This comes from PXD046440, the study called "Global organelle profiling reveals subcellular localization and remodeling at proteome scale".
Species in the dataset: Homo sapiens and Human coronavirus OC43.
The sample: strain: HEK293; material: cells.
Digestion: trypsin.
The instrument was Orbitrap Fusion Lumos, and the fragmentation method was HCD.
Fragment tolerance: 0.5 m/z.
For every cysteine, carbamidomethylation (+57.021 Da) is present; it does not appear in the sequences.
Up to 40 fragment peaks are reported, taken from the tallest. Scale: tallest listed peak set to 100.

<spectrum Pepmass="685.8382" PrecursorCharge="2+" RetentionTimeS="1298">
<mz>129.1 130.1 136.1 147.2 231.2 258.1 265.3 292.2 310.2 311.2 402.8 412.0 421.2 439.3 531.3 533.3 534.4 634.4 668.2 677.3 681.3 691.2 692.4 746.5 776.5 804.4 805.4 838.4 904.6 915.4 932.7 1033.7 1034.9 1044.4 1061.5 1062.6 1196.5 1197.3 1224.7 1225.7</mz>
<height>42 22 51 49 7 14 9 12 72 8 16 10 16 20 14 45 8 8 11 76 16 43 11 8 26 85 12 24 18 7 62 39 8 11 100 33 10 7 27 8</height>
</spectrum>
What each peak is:
147.2 y1
310.2 y2
439.3 y3
838.4 y7
533.3 b4
634.4 b5
691.2 b6
804.4 b7
402.8 b7^2
932.7 b8
1061.5 b9
531.3 b9^2
1224.7 b10
292.2 y2-H2O
421.2 y3-H2O
915.4 b8-NH3
776.5 a7
129.1 a1 or y1-H2O
1196.5 y10-H2O or a10
677.3 precursor-H2O^2
136.1 immonium Y
534.4 b4 13C
692.4 b6 13C
805.4 b7 13C
1062.6 b9 13C
1225.7 b10 13C
Candidate: RNFDTGLQEYK (confidence 0.99)
PTMs: none | Error: -0.6 ppm | Cleavages seen: 7 of 10 | Taxon: Homo sapiens